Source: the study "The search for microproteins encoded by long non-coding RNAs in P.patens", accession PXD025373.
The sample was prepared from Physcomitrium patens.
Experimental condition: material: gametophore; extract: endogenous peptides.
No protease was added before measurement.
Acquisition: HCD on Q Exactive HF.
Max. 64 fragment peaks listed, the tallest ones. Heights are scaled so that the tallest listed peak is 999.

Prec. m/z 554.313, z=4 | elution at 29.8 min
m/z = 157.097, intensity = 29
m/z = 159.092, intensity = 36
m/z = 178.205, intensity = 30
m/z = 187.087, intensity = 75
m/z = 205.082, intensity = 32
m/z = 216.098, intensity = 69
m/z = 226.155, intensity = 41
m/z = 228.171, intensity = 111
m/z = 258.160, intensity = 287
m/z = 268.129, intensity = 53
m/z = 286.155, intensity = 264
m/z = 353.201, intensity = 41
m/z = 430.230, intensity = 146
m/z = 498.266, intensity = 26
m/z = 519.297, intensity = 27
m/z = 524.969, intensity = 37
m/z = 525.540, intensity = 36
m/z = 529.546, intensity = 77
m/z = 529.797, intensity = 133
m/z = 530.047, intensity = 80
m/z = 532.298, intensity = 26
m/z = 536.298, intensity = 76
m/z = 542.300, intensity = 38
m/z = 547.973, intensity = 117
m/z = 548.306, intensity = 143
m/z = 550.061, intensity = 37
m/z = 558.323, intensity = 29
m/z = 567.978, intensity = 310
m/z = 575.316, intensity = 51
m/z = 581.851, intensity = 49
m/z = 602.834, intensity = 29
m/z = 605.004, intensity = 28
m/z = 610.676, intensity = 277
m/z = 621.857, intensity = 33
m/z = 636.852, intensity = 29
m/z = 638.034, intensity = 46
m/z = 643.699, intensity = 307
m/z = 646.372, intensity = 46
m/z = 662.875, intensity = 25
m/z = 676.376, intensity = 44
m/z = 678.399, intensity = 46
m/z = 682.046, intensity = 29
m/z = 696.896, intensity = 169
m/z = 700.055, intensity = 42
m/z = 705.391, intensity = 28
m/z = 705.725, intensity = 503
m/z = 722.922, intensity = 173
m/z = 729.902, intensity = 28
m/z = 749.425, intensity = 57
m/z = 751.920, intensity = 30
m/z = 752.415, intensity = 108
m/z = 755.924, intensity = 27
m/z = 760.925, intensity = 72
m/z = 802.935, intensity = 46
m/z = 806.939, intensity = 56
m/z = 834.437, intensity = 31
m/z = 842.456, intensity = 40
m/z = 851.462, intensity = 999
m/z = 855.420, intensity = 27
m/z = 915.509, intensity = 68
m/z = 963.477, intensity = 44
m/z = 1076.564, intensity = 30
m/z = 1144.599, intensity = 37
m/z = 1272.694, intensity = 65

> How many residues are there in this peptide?
20 amino acid residues.

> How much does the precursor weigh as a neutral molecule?
(m/z − 1.00728) × 4 = 2213.223 Da.

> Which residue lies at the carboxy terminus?
That is alanine (A).

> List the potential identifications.
VWVKPGGASKKLEEFKPKDA
Conf.: high

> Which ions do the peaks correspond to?
205.082,y2
430.230,y4
558.323,y5
705.391,y6
353.201,y6++
834.437,y7
963.477,y8
1076.564,y9
602.834,y10++
802.935,y15++
851.462,y16++
567.978,y16+++
915.509,y17++
610.676,y17+++
643.699,y18+++
705.725,y19+++
529.546,y19++++
286.155,b2
842.456,y16-H2O++
258.160,a2
550.061,precursor-NH3++++
216.098,GAS internal
226.155,KP internal
228.171,VK internal
498.266,PGGASK internal
159.092,immonium W
529.797,y19++++ iso1
530.047,y19++++ iso2